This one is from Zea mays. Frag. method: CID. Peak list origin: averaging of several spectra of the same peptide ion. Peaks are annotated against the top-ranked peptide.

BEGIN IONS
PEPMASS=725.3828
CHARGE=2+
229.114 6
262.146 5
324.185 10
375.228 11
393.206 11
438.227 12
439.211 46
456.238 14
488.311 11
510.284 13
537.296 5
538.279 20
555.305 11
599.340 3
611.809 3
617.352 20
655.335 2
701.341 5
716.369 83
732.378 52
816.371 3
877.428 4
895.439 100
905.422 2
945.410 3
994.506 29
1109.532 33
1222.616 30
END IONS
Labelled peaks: [(229.114, "internal-LD"), (262.146, "y_2+"), (324.185, "b_3-NH3+"), (375.228, "y_3+"), (438.227, "b_4-H2O+"), (439.211, "b_4-NH3+"), (456.238, "b_4+"), (488.311, "y_4+"), (537.296, "b_5-H2O+"), (538.279, "b_5-NH3+"), (555.305, "b_5+"), (599.340, "y_5-H2O+"), (611.809, "y_10++"), (617.352, "y_5+"), (701.341, "b_6-NH3+"), (716.369, "prec-H2O++"), (732.378, "y_6+"), (816.371, "b_7-NH3+"), (877.428, "y_7-H2O+"), (895.439, "y_7+"), (945.410, "b_8-NH3+"), (994.506, "y_8+"), (1109.532, "y_9+"), (1222.616, "y_10+")]
Candidate: QVLDVYDEILSR
How sure: very strong
Not ruled out: none
Modifications: none
Elemental formula: C64H104N16O22
Theoretical neutral mass: 1448.7511 Da
Bonds covered: 9 of 11